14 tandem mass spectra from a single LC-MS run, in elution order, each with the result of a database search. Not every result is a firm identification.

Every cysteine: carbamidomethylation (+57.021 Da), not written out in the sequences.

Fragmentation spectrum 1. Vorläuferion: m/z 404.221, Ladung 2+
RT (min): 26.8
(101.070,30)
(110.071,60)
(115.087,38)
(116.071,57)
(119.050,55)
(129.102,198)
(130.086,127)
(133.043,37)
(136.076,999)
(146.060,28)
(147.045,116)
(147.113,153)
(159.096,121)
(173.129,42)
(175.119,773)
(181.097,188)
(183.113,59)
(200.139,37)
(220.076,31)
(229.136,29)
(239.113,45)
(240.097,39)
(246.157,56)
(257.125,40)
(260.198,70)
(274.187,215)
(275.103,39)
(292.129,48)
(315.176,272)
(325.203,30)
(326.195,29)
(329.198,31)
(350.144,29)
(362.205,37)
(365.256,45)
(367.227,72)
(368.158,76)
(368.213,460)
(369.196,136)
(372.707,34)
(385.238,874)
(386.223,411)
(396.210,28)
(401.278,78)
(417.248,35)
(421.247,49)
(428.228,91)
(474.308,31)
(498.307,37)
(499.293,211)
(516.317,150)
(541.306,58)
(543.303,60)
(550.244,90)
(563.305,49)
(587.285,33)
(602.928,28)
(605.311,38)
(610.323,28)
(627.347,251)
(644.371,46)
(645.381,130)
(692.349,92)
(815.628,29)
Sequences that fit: no confident match

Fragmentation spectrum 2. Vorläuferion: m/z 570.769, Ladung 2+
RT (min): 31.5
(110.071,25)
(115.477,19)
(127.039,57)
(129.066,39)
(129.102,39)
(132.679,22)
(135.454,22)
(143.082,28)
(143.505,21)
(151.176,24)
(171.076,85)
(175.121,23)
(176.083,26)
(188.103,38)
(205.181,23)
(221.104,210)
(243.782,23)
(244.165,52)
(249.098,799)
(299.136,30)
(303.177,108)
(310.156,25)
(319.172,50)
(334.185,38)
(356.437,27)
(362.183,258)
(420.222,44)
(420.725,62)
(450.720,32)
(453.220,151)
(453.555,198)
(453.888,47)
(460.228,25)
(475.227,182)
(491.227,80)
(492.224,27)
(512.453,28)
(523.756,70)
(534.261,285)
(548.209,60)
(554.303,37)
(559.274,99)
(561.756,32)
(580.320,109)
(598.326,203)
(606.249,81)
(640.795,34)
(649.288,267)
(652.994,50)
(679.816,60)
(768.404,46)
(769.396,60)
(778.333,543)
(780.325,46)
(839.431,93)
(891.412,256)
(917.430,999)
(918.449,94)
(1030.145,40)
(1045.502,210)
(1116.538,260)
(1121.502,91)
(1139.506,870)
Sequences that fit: unidentified

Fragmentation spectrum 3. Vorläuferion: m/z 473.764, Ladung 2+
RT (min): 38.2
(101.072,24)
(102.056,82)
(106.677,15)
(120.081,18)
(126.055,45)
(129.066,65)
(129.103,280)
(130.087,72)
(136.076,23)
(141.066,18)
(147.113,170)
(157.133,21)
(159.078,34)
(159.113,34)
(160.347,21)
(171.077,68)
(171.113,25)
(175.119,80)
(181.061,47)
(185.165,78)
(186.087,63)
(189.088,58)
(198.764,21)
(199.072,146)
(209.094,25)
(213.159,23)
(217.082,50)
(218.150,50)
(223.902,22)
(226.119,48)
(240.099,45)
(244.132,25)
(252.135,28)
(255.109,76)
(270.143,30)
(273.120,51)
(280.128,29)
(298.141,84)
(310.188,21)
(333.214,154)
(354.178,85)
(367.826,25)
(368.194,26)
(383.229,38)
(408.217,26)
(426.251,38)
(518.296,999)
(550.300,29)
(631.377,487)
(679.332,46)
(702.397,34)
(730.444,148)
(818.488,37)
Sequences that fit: {"ESVIGQSVK": "good"}
Matched intensity: 72%
Residues the ladder does not order: E1-S2, G5-Q6, S7-V8
Marked peaks:
101.072,imm(Q)
102.056,a1
129.103,y1-H2O
130.087,y1-NH3
147.113,y1
171.113,IG internal
185.165,VI-CO internal
186.087,GQ internal
189.088,a2
199.072,b2-H2O
213.159,VI internal
217.082,b2
255.109,GQS-H2O internal
273.120,GQS internal
298.141,b3-H2O
333.214,y3
518.296,y5
631.377,y6
730.444,y7

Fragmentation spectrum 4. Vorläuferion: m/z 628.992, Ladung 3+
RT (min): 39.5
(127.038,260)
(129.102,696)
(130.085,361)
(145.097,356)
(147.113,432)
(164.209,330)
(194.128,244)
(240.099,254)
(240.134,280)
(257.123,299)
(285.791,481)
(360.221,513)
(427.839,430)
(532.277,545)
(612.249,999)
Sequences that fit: no peptide assigned

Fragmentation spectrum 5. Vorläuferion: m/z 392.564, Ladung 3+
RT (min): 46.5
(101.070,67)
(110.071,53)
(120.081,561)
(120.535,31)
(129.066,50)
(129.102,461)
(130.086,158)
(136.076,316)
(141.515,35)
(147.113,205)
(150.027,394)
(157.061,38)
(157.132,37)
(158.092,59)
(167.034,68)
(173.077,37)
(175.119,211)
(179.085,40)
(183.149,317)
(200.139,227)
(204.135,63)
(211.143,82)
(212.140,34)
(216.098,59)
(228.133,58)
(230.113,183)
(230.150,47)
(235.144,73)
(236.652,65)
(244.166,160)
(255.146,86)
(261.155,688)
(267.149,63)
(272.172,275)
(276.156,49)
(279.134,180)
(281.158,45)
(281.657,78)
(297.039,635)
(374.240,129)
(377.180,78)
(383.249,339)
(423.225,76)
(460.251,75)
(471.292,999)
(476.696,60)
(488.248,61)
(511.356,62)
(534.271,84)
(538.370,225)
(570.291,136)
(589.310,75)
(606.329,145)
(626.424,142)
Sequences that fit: {"TKTQFVPIGGK": "firm"}
Matched intensity: 41%
Residues the ladder does not order: T1-K2, T3-F5
Marked peaks:
101.070,imm(Q)
120.081,imm(F)
129.102,y1-H2O
130.086,y1-NH3
147.113,y1
204.135,y2
212.140,b2-H2O
228.133,IGG internal
230.150,b2
261.155,y3
374.240,y4
377.180,TQF internal
471.292,y5
606.329,b5

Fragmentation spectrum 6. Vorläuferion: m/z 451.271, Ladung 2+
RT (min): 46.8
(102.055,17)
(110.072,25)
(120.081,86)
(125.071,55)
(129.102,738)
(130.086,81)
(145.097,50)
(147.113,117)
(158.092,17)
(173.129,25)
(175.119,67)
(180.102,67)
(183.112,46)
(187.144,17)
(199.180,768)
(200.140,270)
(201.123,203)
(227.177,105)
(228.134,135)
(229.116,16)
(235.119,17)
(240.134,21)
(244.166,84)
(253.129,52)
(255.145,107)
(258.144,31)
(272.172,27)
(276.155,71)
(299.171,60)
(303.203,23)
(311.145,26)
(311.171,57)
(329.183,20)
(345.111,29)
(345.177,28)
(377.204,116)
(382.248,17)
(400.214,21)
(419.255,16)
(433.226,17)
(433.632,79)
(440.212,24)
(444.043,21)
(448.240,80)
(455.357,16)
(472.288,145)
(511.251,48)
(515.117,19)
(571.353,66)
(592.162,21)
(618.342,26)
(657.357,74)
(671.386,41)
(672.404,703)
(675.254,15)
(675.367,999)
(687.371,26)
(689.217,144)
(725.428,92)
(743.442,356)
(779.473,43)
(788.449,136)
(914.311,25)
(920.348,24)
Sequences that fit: {"LIGGLATEK": "firm"}
Matched intensity: 51%
Residues the ladder does not order: G4-L5
Marked peaks:
102.055,imm(E)
129.102,y1-H2O
130.086,y1-NH3
147.113,y1
199.180,a2
227.177,b2
228.134,IGG internal
258.144,y2-H2O
276.155,y2
299.171,GGLA internal
329.183,y7-H2O²⁺
377.204,y3
448.240,y4
618.342,y6
657.357,y7-H2O
675.367,y7
788.449,y8

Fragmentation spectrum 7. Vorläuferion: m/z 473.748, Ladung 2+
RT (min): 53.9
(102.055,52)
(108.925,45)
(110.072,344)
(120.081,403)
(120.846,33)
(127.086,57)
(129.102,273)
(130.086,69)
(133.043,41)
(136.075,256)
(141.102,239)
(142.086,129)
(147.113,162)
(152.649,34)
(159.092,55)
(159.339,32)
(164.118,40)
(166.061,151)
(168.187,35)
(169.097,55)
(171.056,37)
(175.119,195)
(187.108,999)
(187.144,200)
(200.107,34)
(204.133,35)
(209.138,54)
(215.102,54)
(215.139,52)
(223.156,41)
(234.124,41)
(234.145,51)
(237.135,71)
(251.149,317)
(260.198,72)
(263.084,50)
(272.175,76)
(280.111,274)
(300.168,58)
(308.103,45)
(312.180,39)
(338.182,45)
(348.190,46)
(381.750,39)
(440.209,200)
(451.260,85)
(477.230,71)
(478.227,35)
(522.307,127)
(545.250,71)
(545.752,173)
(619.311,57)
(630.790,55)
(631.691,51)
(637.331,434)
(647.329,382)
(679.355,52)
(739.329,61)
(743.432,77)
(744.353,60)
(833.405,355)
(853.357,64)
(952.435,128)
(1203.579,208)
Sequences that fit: {"LWEEEIK": "speculative"}
Marked peaks:
102.055,imm(E)
129.102,y1-H2O
130.086,y1-NH3
147.113,y1
159.092,imm(W)
260.198,y2
272.175,a2
300.168,b2
647.329,y5
833.405,y6
Another precursor seems to contribute: DVIHVNFDENSK [z=3] - b2 215.102, y2 234.145, y3 348.190, y4 477.230, y6 739.329, y8 952.435

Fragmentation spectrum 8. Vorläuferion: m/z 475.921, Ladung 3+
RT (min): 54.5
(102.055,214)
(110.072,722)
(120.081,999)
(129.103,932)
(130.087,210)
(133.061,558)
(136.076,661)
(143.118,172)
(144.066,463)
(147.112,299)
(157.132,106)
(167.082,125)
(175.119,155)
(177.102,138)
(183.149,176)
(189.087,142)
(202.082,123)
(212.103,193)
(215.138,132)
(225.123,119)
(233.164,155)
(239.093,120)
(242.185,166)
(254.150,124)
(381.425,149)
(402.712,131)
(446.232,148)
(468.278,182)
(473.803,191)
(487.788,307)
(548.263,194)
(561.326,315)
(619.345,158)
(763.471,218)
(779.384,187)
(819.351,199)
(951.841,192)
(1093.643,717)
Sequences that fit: no peptide assigned

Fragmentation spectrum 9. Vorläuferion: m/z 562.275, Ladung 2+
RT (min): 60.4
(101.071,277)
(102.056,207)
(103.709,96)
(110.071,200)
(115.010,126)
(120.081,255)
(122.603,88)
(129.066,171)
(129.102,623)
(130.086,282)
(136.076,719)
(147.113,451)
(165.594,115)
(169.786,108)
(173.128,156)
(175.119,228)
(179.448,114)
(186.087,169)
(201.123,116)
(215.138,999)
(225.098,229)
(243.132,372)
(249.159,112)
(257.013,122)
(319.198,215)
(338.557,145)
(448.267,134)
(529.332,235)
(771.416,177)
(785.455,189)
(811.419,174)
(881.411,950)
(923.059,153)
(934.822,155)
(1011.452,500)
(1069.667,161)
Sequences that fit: no peptide assigned

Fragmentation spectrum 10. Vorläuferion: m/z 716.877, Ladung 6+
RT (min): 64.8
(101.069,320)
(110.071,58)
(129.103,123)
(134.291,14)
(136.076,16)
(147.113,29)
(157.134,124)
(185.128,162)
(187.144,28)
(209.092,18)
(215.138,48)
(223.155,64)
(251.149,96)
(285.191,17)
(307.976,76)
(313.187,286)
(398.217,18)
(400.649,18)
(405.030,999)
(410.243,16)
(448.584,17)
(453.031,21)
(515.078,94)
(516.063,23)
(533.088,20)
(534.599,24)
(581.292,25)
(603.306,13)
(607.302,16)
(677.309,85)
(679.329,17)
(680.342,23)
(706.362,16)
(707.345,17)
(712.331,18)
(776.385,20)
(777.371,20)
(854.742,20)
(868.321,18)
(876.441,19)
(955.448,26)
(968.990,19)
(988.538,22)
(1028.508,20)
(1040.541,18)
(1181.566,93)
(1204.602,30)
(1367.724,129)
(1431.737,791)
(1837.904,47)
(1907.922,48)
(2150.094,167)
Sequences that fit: no peptide assigned

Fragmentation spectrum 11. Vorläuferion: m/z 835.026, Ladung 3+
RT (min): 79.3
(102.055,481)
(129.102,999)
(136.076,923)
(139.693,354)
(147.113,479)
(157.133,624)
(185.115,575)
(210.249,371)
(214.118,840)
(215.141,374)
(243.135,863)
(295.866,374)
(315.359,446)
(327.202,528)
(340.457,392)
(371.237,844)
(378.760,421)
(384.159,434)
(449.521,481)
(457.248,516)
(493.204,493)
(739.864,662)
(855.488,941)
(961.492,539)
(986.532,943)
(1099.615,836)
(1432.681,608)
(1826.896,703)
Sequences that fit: none found

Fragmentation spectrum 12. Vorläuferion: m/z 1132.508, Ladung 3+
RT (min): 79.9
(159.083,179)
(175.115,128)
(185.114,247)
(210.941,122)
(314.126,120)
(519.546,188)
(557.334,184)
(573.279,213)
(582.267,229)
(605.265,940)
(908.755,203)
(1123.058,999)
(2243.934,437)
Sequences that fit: unknown

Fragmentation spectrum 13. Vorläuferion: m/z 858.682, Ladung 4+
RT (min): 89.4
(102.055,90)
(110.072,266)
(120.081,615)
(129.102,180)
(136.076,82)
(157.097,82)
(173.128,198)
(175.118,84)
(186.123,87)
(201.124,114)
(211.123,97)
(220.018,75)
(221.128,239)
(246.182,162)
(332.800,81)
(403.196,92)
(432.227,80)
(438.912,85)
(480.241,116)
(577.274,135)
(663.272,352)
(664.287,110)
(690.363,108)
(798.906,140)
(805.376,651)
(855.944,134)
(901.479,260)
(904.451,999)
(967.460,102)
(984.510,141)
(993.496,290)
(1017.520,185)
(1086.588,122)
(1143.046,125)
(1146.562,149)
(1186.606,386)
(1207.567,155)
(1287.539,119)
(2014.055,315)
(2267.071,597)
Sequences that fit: no peptide assigned

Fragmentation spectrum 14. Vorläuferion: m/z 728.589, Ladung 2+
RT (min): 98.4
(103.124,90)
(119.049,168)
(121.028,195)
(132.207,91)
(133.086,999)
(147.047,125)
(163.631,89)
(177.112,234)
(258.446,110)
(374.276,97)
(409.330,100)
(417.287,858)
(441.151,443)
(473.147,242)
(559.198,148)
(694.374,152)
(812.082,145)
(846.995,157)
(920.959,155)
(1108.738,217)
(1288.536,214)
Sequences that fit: no reliable match

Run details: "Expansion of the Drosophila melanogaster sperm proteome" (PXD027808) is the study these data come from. Sample origin: Drosophila melanogaster. Sperm in LDS buffer with reducing agent, 1D SDS-PAGE, in-gel trypsin digestion; nano C18 EASY-spray column, 120 min acetonitrile gradient; Q Exactive, data-dependent Top 20 MS/MS. Sample conditions: strain: w1118; material: sperm from seminal vesicles; time: 7 days old; medium: cornmeal medium. The peptides result from digestion with trypsin. Instrument = Q Exactive.